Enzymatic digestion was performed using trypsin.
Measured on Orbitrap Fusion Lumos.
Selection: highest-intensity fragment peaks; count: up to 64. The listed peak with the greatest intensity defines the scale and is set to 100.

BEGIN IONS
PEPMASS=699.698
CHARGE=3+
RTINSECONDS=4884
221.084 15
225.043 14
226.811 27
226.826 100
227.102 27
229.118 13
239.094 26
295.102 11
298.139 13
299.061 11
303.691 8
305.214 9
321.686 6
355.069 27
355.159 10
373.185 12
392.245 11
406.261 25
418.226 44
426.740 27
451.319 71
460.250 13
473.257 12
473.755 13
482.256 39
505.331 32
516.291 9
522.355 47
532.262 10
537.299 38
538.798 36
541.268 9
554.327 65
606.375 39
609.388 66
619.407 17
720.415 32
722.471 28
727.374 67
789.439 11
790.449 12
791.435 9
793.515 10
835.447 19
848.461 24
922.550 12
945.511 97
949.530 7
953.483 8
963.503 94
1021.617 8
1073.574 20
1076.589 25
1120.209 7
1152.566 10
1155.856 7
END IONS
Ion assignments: {"298.139": "int(PEA)", "305.214": "intact tag", "355.159": "int(PEAG)", "373.185": "int(PGAF)", "406.261": "b1", "460.250": "y4", "473.257": "y9^2", "473.755": "y9^2 13C", "537.299": "b2", "727.374": "b3", "791.435": "y7", "848.461": "y8", "945.511": "y9", "953.483": "b5", "1073.574": "y11", "1152.566": "b8"}
Match: (tmtpro)-TMW(kyn)PEAGAPGAFIAVDR (probable, 90%)
Modifications: a TMTpro tag on the N-terminus and oxidation to kynurenine on W3; Share of listed intensity explained: 26%; Cleavages seen: 9 of 16; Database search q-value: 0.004; Protein: EF-hand domain-containing protein (Bd2723, Q6MJP7); Species: Bdellovibrio bacteriovorus; Precursor neutral mass: 2096.072 Da; Stretches of unproven order: P4-E5, G7-A8, A11-I13, A14-R17